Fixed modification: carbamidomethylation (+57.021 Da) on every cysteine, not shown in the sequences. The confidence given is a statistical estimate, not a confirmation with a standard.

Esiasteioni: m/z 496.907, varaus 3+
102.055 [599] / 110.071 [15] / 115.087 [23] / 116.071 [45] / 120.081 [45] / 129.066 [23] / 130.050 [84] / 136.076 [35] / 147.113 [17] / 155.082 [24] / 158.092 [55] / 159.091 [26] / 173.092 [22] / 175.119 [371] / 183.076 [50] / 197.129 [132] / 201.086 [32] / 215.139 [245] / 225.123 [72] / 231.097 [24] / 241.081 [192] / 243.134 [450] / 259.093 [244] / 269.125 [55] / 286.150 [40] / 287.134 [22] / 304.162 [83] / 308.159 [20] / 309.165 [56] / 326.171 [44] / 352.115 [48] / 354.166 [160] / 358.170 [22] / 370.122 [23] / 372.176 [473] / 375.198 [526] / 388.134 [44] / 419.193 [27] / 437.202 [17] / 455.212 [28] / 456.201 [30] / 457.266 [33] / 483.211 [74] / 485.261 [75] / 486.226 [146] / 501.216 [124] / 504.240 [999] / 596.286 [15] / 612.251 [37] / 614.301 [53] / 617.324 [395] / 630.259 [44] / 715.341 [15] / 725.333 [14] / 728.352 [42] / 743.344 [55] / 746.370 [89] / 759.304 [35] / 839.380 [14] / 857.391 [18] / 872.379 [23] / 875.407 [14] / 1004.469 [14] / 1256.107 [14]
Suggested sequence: IEELEEELEAER
Posterior probability: 50%
Alternatives: IEELEEEIEAER [50%]
Neutral mass: 1487.699 Da
Assignments under the best match: [(175.119, "y(1)"), (304.162, "y(2)"), (375.198, "y(3)"), (504.240, "y(4)"), (617.324, "y(5)"), (309.165, "y(5)++"), (746.370, "y(6)"), (875.407, "y(7)"), (243.134, "b(2)"), (372.176, "b(3)"), (485.261, "b(4)"), (614.301, "b(5)"), (743.344, "b(6)"), (872.379, "b(7)"), (158.092, "y(1)-NH3"), (286.150, "y(2)-H2O"), (287.134, "y(2)-NH3"), (358.170, "y(3)-NH3"), (486.226, "y(4)-H2O"), (728.352, "y(6)-H2O"), (857.391, "y(7)-H2O"), (225.123, "b(2)-H2O"), (354.166, "b(3)-H2O"), (596.286, "b(5)-H2O"), (725.333, "b(6)-H2O"), (215.139, "a(2)"), (457.266, "a(4)"), (173.092, "internal EA-CO"), (183.076, "internal EA-H2O"), (201.086, "internal EA"), (231.097, "internal EE-CO"), (241.081, "internal EE-H2O"), (259.093, "internal EE"), (370.122, "internal EEE-H2O"), (388.134, "internal EEE"), (501.216, "internal EELE"), (102.055, "immonium E")]

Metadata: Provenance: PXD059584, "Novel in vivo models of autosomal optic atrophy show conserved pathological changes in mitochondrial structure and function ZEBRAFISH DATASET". This one is from Danio rerio. Recorded for this sample: material: larval heads. Protease for the digest: trypsin. The instrument in this experiment was Q Exactive. Multiply charged fragments may be listed at their singly charged m/z, since the data were charge-deconvoluted.